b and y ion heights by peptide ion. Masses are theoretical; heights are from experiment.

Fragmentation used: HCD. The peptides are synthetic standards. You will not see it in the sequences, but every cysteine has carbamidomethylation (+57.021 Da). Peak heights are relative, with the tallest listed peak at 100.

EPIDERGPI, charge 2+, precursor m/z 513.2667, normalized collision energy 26
227.103|1.00 b2
229.155|12.00 y2
286.176|9.00 y3
400.219|21.00 y7++
442.277|25.00 y4
448.745|16.00 y8++
571.320|31.01 y5
686.347|100.00 y6
799.431|33.01 y7

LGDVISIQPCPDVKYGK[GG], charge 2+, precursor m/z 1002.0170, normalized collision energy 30
261.156|7.00 y1
286.140|40.99 b3
318.177|15.00 y2
385.208|45.00 b4
481.241|10.00 y3
498.292|14.00 b5
585.324|14.00 b6
609.336|32.01 y4
708.404|25.00 y5
826.467|5.00 b8
920.484|38.99 y7
1080.514|4.00 y8
1177.567|100.00 y9
1305.626|6.00 y10
1418.710|6.00 y11
1505.742|18.01 y12
1618.826|4.00 y13

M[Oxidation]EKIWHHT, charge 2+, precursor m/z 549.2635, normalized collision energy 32
120.066|11.00 y1
257.124|100.00 y2
277.085|30.00 b2
394.183|36.01 y3
405.180|13.00 b3
411.224|11.00 y6++
489.734|32.01 b7++
518.264|37.01 b4
580.263|45.00 y4
693.347|33.01 y5
704.344|14.00 b5
821.442|32.01 y6
841.403|87.01 b6

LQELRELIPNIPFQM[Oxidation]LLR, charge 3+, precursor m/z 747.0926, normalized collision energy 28
175.119|7.29 y1
242.150|6.25 b2
288.203|3.12 y2
385.214|3.12 b6++
441.756|6.25 b7++
460.755|59.38 y7++
498.298|5.21 b8++
517.297|4.17 y8++
546.824|2.08 b9++
548.323|3.12 y4
603.846|13.54 b10++
622.845|29.17 y10++
640.378|1.04 b5
660.388|8.33 b11++
676.381|5.21 y5
769.420|3.12 b6
823.449|12.50 y6
882.504|18.75 b7
920.502|100.00 y7
995.588|82.28 b8
999.564|8.33 y16++
1033.586|5.21 y8
1063.593|2.08 y17++
1206.684|15.62 b10
1244.682|12.50 y10
1319.768|16.66 b11

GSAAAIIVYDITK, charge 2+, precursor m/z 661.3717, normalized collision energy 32
145.061|6.00 b2
147.113|37.99 y1
216.098|18.99 b3
248.160|18.01 y2
287.135|37.01 b4
358.172|37.99 b5
361.245|15.00 y3
426.247|9.00 y7++
471.256|22.00 b6
476.271|21.00 y4
584.340|7.00 b7
589.345|6.00 y11++
639.335|35.01 y5
738.403|52.98 y6
846.472|5.00 b9
851.487|100.00 y7
964.571|56.01 y8
1035.609|31.01 y9
1106.646|15.00 y10

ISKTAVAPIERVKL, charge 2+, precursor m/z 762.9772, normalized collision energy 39
132.102|3.00 y1
201.123|7.00 b2
260.197|6.00 y2
329.218|8.00 b3
359.265|2.00 y3
430.266|14.00 b4
501.303|8.00 b5
515.366|18.01 y4
600.372|2.00 b6
644.409|6.00 y5
757.493|5.00 y6
854.546|100.00 y7
925.583|91.02 y8
1024.651|54.98 y9
1095.688|64.01 y10
1196.736|66.02 y11
1324.831|3.00 y12

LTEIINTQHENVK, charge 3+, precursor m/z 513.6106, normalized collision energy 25
147.113|3.00 y1
215.139|27.00 b2
344.182|6.00 b3
360.224|1.00 y3
428.220|2.00 y7++
457.266|2.00 b4
485.241|11.00 y8++
489.267|2.00 y4
541.783|28.00 y9++
598.325|32.01 y10++
626.326|5.00 y5
662.846|100.00 y11++
713.370|66.99 y12++
754.384|2.00 y6
855.432|4.00 y7
969.475|8.00 y8
1082.559|4.00 y9

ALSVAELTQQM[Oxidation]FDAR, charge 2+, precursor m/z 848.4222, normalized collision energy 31
175.119|18.01 y1
185.128|49.00 b2
246.156|100.00 y2
272.160|54.98 b3
361.183|20.00 y3
371.229|15.00 b4
442.266|11.00 b5
506.729|3.00 y8++
508.251|18.99 y4
563.271|2.00 y9++
571.309|15.00 b6
655.287|24.00 y5
684.393|4.00 b7
783.345|37.01 y6
785.440|4.00 b8
911.404|42.99 y7
1012.452|100.00 y8
1125.536|54.98 y9
1254.578|45.00 y10
1325.615|58.01 y11
1424.684|4.00 y12
1511.716|9.00 y13

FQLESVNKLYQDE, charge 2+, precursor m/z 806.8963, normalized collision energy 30
148.060|17.00 y1
263.087|14.00 y2
276.134|100.00 b2
389.218|17.00 b3
391.146|11.00 y3
518.261|6.00 b4
530.295|2.00 b9++
554.209|6.00 y4
605.293|2.00 b5
704.361|2.00 b6
733.370|2.00 b12++
795.388|8.00 y6
818.404|3.00 b7
909.431|12.00 y7
946.499|3.00 b8
1008.500|6.00 y8
1059.583|13.00 b9
1095.532|15.00 y9
1222.647|8.00 b10
1224.574|13.00 y10
1337.658|21.00 y11
1350.705|2.00 b11

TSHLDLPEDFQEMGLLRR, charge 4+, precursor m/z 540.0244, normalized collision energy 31
175.119|10.00 y1
277.632|4.00 b5++
307.708|2.00 y5++
326.146|17.00 b3
334.174|2.00 b6++
373.229|14.00 y6++
382.701|12.00 b7++
383.878|4.00 y9+++
422.220|1.00 y10+++
437.750|21.00 y7++
439.230|7.00 b4
447.222|3.00 b8++
497.586|56.98 y12+++
501.779|42.99 y8++
504.735|3.00 b9++
554.257|62.01 b5
575.313|64.99 y9++
614.410|2.00 y5
632.827|100.00 y10++
667.341|71.00 b6
697.348|68.99 y11++
745.450|2.00 y6
745.875|48.00 y12++
893.436|3.00 b8
1008.463|8.00 b9

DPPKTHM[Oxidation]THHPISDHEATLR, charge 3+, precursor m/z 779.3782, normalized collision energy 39
175.119|17.00 y1
213.087|8.00 b2
288.203|5.00 y2
310.140|3.00 b3
363.698|4.00 y6++
389.251|3.00 y3
460.288|18.01 y4
464.728|10.00 y8++
521.270|5.00 y9++
569.796|20.00 y10++
589.330|8.00 y5
638.326|4.00 y11++
726.389|66.99 y6
841.416|7.00 y7
928.448|34.01 y8
1041.532|12.00 y9
1138.585|100.00 y10
1275.644|13.00 y11
1412.703|4.00 y12

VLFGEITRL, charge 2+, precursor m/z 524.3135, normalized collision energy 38
132.102|4.00 y1
213.160|23.00 b2
288.203|3.00 y2
389.251|11.00 y3
502.335|16.00 y4
631.377|11.00 y5
688.399|64.01 y6
835.467|100.00 y7
948.551|12.00 y8

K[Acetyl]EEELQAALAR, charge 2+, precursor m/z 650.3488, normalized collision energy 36
175.119|23.00 y1
246.156|14.00 y2
300.155|41.99 b2
359.240|13.00 y3
429.198|27.00 b3
430.277|20.00 y4
501.314|38.99 y5
558.241|10.00 b4
629.373|50.98 y6
671.325|1.00 b5
742.457|54.00 y7
871.500|41.99 y8
1000.542|100.00 y9
1129.585|38.99 y10

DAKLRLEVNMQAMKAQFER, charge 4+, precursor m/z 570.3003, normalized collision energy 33
175.119|25.00 y1
187.071|13.64 b2
260.145|6.82 y6+++
292.679|4.54 b5++
304.162|4.54 y2
389.714|25.00 y6++
413.743|11.36 b7++
428.250|2.27 b4
451.230|22.73 y3
455.234|13.64 y7++
463.277|9.09 b8++
490.753|29.54 y8++
520.298|22.73 b9++
554.782|20.46 y9++
567.304|6.82 b15+++
579.289|36.35 y4
584.352|4.54 b5
585.819|18.18 b10++
617.650|6.82 y15+++
620.302|27.27 y10++
649.848|20.46 b11++
650.326|100.00 y5
655.345|59.08 y16+++
677.324|25.00 y11++
685.366|25.00 b12++
698.043|63.62 y17+++
721.722|11.36 y18+++
726.858|9.09 y12++
750.887|6.82 b13++
778.421|40.92 y6
826.478|9.09 b7
847.921|4.54 y14++
909.461|15.91 y7
925.547|9.09 b8
980.498|15.91 y8
1039.589|6.82 b9
1108.557|2.27 y9
1170.630|4.54 b10